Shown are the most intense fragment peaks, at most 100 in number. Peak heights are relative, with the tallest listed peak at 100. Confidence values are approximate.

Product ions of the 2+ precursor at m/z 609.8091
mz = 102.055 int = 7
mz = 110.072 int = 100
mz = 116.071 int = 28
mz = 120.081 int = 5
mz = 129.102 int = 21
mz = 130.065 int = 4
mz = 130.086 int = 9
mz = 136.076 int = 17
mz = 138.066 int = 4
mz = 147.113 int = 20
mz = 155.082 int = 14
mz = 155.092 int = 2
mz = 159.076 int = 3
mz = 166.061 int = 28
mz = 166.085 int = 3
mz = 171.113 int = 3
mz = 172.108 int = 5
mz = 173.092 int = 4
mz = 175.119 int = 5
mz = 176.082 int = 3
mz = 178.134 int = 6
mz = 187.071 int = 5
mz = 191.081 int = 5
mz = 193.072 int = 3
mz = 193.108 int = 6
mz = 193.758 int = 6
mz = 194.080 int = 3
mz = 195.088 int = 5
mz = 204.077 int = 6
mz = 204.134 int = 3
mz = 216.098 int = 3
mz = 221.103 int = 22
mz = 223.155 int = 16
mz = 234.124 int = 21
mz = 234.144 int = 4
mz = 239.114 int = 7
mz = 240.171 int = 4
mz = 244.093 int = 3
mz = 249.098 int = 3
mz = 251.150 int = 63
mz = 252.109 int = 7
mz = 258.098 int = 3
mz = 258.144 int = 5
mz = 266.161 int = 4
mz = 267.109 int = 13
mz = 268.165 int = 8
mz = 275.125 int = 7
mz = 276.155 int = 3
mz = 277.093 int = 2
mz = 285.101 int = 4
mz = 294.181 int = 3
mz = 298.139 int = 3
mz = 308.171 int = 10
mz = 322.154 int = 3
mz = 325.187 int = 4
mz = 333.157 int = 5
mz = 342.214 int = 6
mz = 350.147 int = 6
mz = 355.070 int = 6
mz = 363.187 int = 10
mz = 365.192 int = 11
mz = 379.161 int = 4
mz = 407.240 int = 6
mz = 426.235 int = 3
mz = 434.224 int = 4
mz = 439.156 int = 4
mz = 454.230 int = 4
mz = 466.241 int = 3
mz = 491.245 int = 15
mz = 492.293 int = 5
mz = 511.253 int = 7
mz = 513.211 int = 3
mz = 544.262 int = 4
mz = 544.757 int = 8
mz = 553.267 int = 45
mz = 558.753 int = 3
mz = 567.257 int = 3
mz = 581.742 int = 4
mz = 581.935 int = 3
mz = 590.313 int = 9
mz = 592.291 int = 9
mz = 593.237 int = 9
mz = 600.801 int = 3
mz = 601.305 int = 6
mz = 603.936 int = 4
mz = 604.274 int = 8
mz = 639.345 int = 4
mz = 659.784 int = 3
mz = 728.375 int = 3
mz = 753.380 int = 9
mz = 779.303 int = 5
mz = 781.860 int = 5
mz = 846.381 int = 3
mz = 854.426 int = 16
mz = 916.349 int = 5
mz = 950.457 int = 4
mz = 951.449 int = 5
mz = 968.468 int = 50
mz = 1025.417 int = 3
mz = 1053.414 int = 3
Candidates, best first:
  LHNTYVGASEK - very strong
Chemical formula: C53H83N15O18
Calculated mass: 1217.6041 Da
Error: -0.3 ppm
Backbone bonds with an ion: 10 of 10
Observed mass: 1217.604 Da
Order taken from the database: none
Ions assigned:
ion	m/z
immonium H	110.072
b2+	251.150
y9+	968.468
y10++	553.267
y1-H2O+	129.102
y1+	147.113
immonium Y	136.076
y8+	854.426
a2+	223.155
y5+	491.245
b3+	365.192
y3+	363.187
y1-NH3+	130.086
y7+	753.380
y6+	590.313
y10-NH3++	544.757
internal HN	252.109
immonium E	102.055
y9-NH3+	951.449
y2-H2O+	258.144
y10-H2O++	544.262
internal NTY	379.161
y9-H2O+	950.457
y4+	434.224
precursor-H2O++	600.801
b4+	466.241
internal AS	159.076
y2+	276.155
b6+	728.375
internal NT	216.098

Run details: This sample is of Homo sapiens origin. The digestion used trypsin. Peptide fragmentation: HCD.